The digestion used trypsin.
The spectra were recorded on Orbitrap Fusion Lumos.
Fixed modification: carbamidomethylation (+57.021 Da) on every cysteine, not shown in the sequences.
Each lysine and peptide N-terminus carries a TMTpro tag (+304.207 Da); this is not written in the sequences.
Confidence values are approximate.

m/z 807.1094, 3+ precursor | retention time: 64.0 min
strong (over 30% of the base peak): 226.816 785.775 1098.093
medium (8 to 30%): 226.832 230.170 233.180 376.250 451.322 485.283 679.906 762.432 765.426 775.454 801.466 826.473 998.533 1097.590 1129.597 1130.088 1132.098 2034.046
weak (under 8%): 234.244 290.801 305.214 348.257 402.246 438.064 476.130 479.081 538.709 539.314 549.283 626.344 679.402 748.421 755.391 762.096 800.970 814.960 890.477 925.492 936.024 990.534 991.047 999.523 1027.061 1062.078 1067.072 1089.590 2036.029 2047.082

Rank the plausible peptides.
AYSEAVKGDVLEM(ox)NIR
Reliability: very strong, 99%

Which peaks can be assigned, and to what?
305.214 = whole tag; 348.257 = a1; 376.250 = b1; 402.246 = y3; 485.283 = y4-CH4SO; 539.314 = b2; 549.283 = y4; 626.344 = b3; 679.402 = b7^2+; 755.391 = b4; 765.426 = b9^2+; 785.775 = precursor-CH4SO^3+; 814.960 = b10^2+; 826.473 = y7-CH4SO; 890.477 = y7; 925.492 = b6; 936.024 = b12^2+; 998.533 = y9-CH4SO

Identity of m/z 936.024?
What appears at m/z 936.024 is b12^2+, namely the first 12 residues (AYSEAVKGDVLE), charge 2+.

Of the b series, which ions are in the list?
b1, b2, b3, b4, b6, b7, b9, b10 and b12.

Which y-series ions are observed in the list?
y3, y4 and y7.

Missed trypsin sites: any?
1 missed: after K7.